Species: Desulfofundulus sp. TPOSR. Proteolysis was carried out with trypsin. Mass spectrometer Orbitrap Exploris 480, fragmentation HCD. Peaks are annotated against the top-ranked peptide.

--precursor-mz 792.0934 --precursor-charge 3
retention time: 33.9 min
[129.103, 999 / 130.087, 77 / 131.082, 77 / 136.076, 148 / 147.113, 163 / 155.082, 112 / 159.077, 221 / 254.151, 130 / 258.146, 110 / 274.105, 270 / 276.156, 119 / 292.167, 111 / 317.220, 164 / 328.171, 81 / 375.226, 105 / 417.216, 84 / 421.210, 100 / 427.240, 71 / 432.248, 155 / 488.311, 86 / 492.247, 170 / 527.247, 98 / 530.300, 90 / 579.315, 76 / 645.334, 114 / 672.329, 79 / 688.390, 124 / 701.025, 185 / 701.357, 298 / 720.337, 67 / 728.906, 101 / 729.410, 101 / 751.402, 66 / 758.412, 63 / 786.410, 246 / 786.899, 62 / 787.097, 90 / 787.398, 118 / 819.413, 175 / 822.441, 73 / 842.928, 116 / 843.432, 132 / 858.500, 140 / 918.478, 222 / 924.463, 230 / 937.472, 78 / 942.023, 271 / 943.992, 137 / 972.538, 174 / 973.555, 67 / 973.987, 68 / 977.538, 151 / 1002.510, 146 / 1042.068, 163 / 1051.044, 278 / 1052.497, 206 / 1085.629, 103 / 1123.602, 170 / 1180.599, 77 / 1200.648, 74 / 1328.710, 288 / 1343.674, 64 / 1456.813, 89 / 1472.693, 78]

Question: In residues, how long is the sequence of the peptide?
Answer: The peptide has 22 residues.

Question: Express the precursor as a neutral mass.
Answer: With 1.00728 as the proton mass, (m/z − 1.00728) × 3 = 2373.258 Da.

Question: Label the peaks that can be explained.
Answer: y1-H2O at 129.103 | y1-NH3 at 130.087 | imm(Y) at 136.076 | y1 at 147.113 | y2-H2O at 258.146 | y2 at 276.156 | b2 at 292.167 | int PMV at 328.171 | y3 at 375.226 | b3 at 421.210 | int PMVV at 427.240 | y4 at 488.311 | b4 at 492.247 | b12 2+ at 645.334 | y6 at 688.390 | b6 at 720.337 | y14 2+ at 728.906 | y14 2+ M+1 at 729.410 | b7 at 819.413 | y8 at 858.500 | b8 at 918.478 | y18 2+ at 942.023 | b18 2+ at 943.992 | y9 at 972.538 | y19 2+ at 977.538 | y20 2+ at 1042.068 | y10 at 1085.629 | y21 2+ at 1123.602 | y11 at 1200.648 | y13 at 1328.710 | y14 at 1456.813

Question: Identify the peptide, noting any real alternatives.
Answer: KYEAPMVVKGADLNGLAELVEK
Probability: 90%
Next best: n/a

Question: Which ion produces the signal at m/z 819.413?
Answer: m/z 819.413: b7, the first 7 residues (KYEAPMV), charge 1+.